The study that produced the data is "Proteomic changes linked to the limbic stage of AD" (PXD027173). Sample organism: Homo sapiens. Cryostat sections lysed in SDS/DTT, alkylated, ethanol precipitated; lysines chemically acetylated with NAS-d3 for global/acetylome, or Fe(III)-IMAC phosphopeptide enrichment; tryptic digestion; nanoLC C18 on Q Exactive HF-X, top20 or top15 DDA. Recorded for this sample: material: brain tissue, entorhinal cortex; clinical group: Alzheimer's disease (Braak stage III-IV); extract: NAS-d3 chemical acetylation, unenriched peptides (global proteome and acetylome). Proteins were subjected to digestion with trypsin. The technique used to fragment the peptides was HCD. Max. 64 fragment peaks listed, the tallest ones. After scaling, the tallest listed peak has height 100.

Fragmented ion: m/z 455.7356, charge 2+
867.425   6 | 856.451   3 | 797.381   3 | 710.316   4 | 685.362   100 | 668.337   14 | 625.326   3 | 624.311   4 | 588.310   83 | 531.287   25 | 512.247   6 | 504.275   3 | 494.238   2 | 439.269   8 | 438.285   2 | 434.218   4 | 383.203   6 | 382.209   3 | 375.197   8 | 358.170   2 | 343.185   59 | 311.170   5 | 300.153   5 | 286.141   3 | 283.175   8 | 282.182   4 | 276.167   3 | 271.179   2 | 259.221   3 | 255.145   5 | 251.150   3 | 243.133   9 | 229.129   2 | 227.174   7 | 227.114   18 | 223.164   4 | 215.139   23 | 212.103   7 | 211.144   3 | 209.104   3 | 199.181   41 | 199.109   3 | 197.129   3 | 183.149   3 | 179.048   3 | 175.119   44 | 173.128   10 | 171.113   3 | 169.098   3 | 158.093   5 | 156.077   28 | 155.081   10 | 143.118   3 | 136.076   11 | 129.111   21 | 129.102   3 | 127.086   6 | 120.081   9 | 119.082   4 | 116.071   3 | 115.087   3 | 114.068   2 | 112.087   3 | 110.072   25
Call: LEGVEGVAH
Certainty: confident, 99%
PTMs: none
Molecular formula: C39H63N11O14
Theoretical neutral mass: 909.4556 Da
Intensity explained: 20%
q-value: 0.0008
Protein: Cytoplasmic dynein 1 heavy chain 1 (DYNC1H1, Q14204)
Taxon: Homo sapiens
Precursor neutral mass: 909.457 Da
Cleavage: one end was not made by the enzyme
Assigned peaks: y1 156.077, imm. H 110.072, a2 215.139, y2 227.114, y7 668.337, b2 243.133, y5 512.247, y4 383.203, b3 300.153, y8 797.381, y2-H2O 209.104, y5-H2O 494.238